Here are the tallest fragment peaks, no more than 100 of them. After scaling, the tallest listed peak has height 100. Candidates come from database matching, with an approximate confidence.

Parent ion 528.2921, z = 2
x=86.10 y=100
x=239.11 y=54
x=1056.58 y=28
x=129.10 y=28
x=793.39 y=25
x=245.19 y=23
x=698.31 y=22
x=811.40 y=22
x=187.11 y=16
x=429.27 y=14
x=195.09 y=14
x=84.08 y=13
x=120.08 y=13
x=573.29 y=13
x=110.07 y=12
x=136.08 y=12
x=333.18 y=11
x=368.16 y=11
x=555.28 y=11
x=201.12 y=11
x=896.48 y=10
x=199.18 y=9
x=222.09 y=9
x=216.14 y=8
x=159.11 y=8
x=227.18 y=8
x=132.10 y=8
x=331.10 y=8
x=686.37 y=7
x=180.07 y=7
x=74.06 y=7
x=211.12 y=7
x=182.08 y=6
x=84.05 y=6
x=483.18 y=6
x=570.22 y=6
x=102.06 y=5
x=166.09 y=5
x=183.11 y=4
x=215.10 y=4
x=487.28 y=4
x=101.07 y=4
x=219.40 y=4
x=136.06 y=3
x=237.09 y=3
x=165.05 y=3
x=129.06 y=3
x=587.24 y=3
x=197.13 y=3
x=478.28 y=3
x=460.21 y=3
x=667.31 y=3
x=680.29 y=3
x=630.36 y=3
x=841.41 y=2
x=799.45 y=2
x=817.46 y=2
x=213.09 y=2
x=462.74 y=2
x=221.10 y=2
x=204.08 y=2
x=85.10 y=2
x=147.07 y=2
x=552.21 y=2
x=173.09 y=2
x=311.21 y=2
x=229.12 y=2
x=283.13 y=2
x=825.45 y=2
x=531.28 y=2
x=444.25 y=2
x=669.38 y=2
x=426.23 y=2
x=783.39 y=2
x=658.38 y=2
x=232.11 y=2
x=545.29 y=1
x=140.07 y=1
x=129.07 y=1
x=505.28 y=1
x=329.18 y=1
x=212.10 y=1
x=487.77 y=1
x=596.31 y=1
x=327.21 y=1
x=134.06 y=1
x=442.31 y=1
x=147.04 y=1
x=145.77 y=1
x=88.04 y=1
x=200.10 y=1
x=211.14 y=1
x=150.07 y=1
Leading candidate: THEDSKILL
Confidence in the match: secure, 99%
Not ruled out: none found
PTMs: none; Share of listed intensity explained: 51%; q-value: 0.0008; Protein match: General transcription factor 3C polypeptide 4 (GTF3C4, Q9UKN8); Protein's organism: Homo sapiens; Observed mass: 1054.570 Da; Residues the ladder does not order: T1-H2
Peak annotations: 132.10 -> y1 +L | 245.19 -> y2 +L | 817.46 -> y7 | 239.11 -> b2 +TH | 368.16 -> b3 +E | 483.18 -> b4 +D | 570.22 -> b5 +S | 698.31 -> b6 +K | 811.40 -> b7 +I | 462.74 -> b8^2 +L | 227.18 -> y2-18 | 799.45 -> y7-18 | 552.21 -> b5-18 | 793.39 -> b7-18 | 74.06 -> a1 | 211.12 -> a2 | 216.14 -> internal-SK | 442.31 -> internal-SKIL | 444.25 -> internal-DSKI | 460.21 -> internal-EDSK | 84.05 -> E-18 immonium | 84.08 -> K-17 immonium | 86.10 -> L/I immonium | 88.04 -> D immonium | 102.06 -> E immonium | 110.07 -> H immonium

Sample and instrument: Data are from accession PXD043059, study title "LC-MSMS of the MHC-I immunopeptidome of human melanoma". The sample comes from Homo sapiens. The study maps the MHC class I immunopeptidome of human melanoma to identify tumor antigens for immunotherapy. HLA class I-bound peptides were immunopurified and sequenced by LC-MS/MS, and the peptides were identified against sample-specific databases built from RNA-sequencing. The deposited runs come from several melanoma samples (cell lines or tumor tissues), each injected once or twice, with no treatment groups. Sample conditions: extract: MHC class I immunoprecipitated peptides. Note that the peptides were measured with no protease digestion. Analysis was carried out on orbitrap.